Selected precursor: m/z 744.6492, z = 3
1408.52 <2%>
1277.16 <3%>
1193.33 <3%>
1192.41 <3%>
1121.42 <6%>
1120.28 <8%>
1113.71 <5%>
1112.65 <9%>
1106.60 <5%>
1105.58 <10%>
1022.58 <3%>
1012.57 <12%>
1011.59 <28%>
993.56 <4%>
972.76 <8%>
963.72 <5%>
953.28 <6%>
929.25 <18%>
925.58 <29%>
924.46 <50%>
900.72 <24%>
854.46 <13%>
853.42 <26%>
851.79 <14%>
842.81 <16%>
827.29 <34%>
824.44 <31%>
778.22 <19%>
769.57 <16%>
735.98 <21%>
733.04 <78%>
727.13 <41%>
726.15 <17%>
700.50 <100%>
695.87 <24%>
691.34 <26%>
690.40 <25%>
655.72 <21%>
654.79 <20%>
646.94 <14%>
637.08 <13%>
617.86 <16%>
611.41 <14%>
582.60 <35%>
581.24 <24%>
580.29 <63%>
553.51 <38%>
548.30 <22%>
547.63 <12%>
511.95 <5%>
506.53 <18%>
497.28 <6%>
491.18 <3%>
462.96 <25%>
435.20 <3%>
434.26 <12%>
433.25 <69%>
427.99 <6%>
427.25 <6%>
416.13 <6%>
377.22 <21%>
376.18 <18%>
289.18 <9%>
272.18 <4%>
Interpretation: [TMT6plex]-FPTDYASTS[Phospho]EDEFGSNR
How sure: highly likely
Also possible: [TMT6plex]-FPTDYAST[Phospho]SEDEFGSNR [less likely]
Modifications: a TMT 6/10/11-plex tag on the N-terminus and phosphorylation on S9
Mass error: -0.0 ppm
Matched intensity: 56%
Backbone bonds with an ion: 11 of 16
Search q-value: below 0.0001
Peak annotations for the leading candidate: 289.18 -> y2; 376.18 -> y3; 433.25 -> y4; 580.29 -> y5; 824.44 -> y7; 953.28 -> y8; 1120.28 -> y9; 611.41 -> y10^2+; 654.79 -> y11^2+; 377.22 -> b1; 853.42 -> b5; 427.25 -> b5^2+; 924.46 -> b6; 462.96 -> b6^2+; 1011.59 -> b7; 1112.65 -> b8; 1408.52 -> b10; 827.29 -> b12^2+; 900.72 -> b13^2+; 929.25 -> b14^2+; 272.18 -> y2-NH3; 416.13 -> y4-NH3; 691.34 -> y6-H2O; 1022.58 -> y9-H3PO4; 511.95 -> y9-H3PO4^2+; 993.56 -> b7-H2O; 655.72 -> b10-H3PO4^2+; 695.87 -> b10-H2O^2+; 690.40 -> b4 or y12^2+; 434.26 -> y4 isotope; 581.24 -> y5 isotope; 854.46 -> b5 isotope; 925.58 -> b6 isotope; 1012.57 -> b7 isotope; 1113.71 -> b8 isotope; 1121.42 -> y9 isotope

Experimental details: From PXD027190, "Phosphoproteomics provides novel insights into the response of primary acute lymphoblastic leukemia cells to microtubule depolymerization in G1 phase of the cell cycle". The material is from Homo sapiens. Sample details: strain: ALL-5 primary acute lymphoblastic leukemia cells; material: cells (G1 phase, elutriated); health: acute lymphoblastic leukemia; medium: Iscove's Modified Dulbecco's Medium with supplements; extract: phosphopeptide enriched (TiO2 and Fe-NTA). Protease for the digest: trypsin. Spectra were acquired on Orbitrap Fusion Lumos. Expect fragment mass errors of up to 0.5 m/z.